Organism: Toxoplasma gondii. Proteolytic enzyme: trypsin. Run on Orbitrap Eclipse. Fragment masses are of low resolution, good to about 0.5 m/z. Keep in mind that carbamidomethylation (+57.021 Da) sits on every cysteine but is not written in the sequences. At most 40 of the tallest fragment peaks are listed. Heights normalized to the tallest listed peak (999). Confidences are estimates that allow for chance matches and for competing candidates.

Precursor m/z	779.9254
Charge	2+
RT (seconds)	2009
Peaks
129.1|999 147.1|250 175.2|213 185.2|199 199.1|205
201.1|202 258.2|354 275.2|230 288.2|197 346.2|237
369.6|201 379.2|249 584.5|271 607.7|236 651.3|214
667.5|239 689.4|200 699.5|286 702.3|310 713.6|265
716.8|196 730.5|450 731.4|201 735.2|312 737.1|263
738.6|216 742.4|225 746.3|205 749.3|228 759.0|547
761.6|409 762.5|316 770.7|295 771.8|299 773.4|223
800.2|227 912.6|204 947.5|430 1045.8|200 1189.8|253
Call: KLQELSESLNAAQK (prob. 99%)
Mods: none | Theoretical neutral mass: 1557.8362 Da | Precursor error: +0.0 ppm | Explained intensity: 27% | Species: Toxoplasma gondii | Observed mass: 1557.836 Da
Assigned peaks: y1-H2O 129.1, y9 947.5, y2-NH3 258.2, b6 699.5, a5 584.5, y1 147.1, y3 346.2, y2 275.2